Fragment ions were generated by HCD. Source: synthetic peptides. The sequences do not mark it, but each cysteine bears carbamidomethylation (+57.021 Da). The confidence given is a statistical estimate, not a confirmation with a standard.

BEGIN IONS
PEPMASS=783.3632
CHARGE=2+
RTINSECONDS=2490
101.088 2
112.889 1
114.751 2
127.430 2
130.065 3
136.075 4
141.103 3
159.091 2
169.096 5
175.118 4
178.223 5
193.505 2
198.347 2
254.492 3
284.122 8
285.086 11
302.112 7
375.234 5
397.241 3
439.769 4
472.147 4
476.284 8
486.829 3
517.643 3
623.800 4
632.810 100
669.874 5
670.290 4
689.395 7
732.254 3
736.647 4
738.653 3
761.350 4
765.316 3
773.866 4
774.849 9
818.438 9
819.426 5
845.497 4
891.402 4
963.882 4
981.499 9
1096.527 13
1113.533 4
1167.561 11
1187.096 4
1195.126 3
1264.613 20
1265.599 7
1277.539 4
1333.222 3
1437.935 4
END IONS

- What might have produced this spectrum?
  WDPADYENVTSIR, 99%

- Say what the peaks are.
  632.810 -> y11++, 1264.613 -> y11, 1096.527 -> y9, 1167.561 -> y10, 818.438 -> y7, 774.849 -> p-NH3++, 981.499 -> y8, 284.122 -> int(DPA), 476.284 -> y4, 302.112 -> b2, 689.395 -> y6, 169.096 -> int(PA), 375.234 -> y3, 175.118 -> y1, 136.075 -> imm. Y, 623.800 -> y11-H2O++, 141.103 -> int(PA-CO), 159.091 -> imm. W

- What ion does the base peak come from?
  The ion at m/z 632.810 is y11++, corresponding to the last 11 residues (PADYENVTSIR), charge 2+.

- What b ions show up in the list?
  b2.

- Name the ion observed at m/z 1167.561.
  m/z 1167.561 is due to y10, that is, the last 10 residues (ADYENVTSIR), charge 1+.

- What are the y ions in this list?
  y1, y3, y4, y6, y7, y8, y9, y10 and y11.